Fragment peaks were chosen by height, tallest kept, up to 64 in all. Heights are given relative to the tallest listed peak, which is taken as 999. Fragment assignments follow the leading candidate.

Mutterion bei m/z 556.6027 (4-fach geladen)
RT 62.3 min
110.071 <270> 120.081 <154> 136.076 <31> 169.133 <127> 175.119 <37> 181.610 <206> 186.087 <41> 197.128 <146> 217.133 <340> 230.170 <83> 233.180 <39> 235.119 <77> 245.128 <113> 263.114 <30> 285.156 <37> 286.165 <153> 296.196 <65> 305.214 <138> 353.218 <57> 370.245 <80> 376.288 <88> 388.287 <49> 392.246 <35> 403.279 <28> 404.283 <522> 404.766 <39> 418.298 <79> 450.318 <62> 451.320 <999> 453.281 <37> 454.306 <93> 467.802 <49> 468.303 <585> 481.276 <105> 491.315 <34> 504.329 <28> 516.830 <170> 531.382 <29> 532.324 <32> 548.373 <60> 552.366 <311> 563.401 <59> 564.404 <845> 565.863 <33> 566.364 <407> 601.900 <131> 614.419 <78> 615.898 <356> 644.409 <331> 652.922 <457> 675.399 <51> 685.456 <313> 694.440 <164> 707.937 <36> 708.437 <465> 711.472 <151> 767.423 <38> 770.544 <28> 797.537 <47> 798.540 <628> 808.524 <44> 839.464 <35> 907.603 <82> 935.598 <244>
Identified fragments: 451.320 y1 +K(tmtpro), 564.404 y2 +L, 711.472 y3 +F, 808.524 y4 +P, 404.766 y4²⁺, 404.283 b1 +(tmtpro)-V, 614.419 b3 +PL, 685.456 b4 +A, 798.540 b5 +L, 935.598 b6 +H, 468.303 b6²⁺, 516.830 b7²⁺ +P, 566.364 b8²⁺ +V, 615.898 b9²⁺ +V, 644.409 b10²⁺ +G, 708.437 b11²⁺ +Q, 694.440 y3-NH3, 376.288 a1, 770.544 a5, 907.603 a6, 169.133 int PV-CO, 186.087 int GQ, 197.128 int PV, 217.133 int PF-CO, 235.119 int HP, 245.128 int PF, 285.156 int VGQ, 296.196 int PVV, 353.218 int PVVG, 481.276 int PVVGQ, 532.324 int PLALH, 110.071 imm(H), 120.081 imm(F), 305.214 cleaved tag
Leading candidate: (tmtpro)-VPLALHPVVGQPFLK(tmtpro), 0.99
Modified residues: a TMTpro tag on the N-terminus and a TMTpro tag on K15; Intensity explained: 77%; Backbone bonds with an ion: 13 of 14; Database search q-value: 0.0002; Species: Homo sapiens

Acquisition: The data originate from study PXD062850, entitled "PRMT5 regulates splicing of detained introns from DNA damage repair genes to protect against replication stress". organism=Homo sapiens. Conditions of this sample: material: Merkel cell carcinoma cells. Peptides were produced with trypsin as the protease. The instrument was Orbitrap Eclipse, and the fragmentation method was HCD.